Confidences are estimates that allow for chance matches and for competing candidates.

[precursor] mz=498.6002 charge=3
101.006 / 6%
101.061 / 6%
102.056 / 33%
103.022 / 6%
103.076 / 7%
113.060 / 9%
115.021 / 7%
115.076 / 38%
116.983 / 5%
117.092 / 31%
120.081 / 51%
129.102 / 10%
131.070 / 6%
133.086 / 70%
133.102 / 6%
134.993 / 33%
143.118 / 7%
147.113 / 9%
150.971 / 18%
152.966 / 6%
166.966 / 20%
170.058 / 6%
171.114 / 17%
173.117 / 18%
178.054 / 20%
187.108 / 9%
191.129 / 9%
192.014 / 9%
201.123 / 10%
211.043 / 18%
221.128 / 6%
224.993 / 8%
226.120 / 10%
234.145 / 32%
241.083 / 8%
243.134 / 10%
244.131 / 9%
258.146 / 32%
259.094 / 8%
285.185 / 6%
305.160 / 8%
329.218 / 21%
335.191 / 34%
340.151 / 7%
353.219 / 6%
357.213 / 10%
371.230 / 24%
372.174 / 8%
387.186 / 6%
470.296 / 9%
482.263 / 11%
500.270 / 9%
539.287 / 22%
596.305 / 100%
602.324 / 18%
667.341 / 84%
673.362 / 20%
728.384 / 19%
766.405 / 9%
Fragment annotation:
y1	147.113
y2	234.145
y3	335.191
y4	482.263
y5	539.287
y6	596.305
y7	667.341
y8	766.405
b2	187.108
b3	244.131
b4	357.213
b5	470.296
b7	728.384
y1-H2O	129.102
b3-H2O	226.120
a4	329.218
int SGL	258.146
int SGLL	371.230
int LEE	372.174
E immonium	102.056
F immonium	120.081
Putative peptide: VSGLLEEVAGGFTSK - secure, 99%
Modifications: none | Molecular formula: C66H108N16O23 | Theoretical neutral mass: 1492.7773 Da | Precursor mass error: +1.0 ppm | Intensity explained: 52% | Bond coverage: 12 of 14 | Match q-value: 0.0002 | Protein: DNA mismatch repair protein Msh6 (Msh6, P54276) | Position in protein: 868-882 | Neutral mass: 1492.779 Da | Residues the ladder does not order: V1-S2

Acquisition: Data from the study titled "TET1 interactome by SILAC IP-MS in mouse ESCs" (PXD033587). The sample derives from Mus musculus. Peptides were produced with trypsin as the protease. The mass spectrometer used was LTQ Orbitrap Velos, with HCD as the fragmentation method.